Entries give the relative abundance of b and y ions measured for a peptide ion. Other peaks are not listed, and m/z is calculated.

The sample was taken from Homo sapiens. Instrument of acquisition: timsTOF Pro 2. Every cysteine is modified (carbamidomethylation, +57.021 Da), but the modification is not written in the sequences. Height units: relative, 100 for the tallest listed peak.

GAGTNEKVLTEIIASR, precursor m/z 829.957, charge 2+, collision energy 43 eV
1372.78 (42) "y12"
1326.73 (36) "b13"
1258.74 (55) "y11"
1129.69 (66) "y10"
1100.56 (13) "b11"
1001.60 (51) "y9"
971.52 (82) "b10"
902.53 (60) "y8"
870.47 (100) "b9"
789.45 (42) "y7"
757.38 (89) "b8"
688.40 (29) "y6"
658.32 (72) "b7"
559.36 (67) "y5"
530.22 (39) "b6"
446.27 (76) "y4"
401.18 (55) "b5"
333.19 (70) "y3"

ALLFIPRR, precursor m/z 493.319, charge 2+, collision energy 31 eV
811.52 (54) "b7"
801.51 (43) "y6"
688.43 (100) "y5"
558.36 (58) "b5"
541.36 (84) "y4"
445.28 (63) "b4"
428.27 (62) "y3"
298.21 (78) "b3"
185.13 (72) "b2"

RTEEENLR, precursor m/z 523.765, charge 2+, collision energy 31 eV
890.42 (49) "y7"
872.41 (28) "b7"
789.37 (54) "y6"
759.33 (62) "b6"
660.33 (43) "y5"
645.28 (42) "b5"
531.29 (100) "y4"
516.24 (21) "b4"
402.25 (29) "y3"
387.20 (53) "b3"

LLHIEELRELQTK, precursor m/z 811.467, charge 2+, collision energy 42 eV
1395.76 (18) "y11"
1374.77 (28) "b11"
1258.70 (63) "y10"
1246.72 (34) "b10"
1145.62 (80) "y9"
1133.63 (41) "b9"
1016.57 (22) "y8"
887.53 (21) "y7"
774.45 (66) "y6"
735.40 (59) "b6"
618.35 (66) "y5"
606.36 (100) "b5"
489.30 (58) "y4"
477.32 (28) "b4"
376.22 (58) "y3"
364.23 (94) "b3"

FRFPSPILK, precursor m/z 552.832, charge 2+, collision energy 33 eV
958.55 (52) "b8"
845.47 (50) "b7"
801.49 (35) "y7"
732.38 (31) "b6"
635.33 (83) "b5"
451.25 (100) "b3"
304.18 (24) "b2"
260.20 (73) "y2"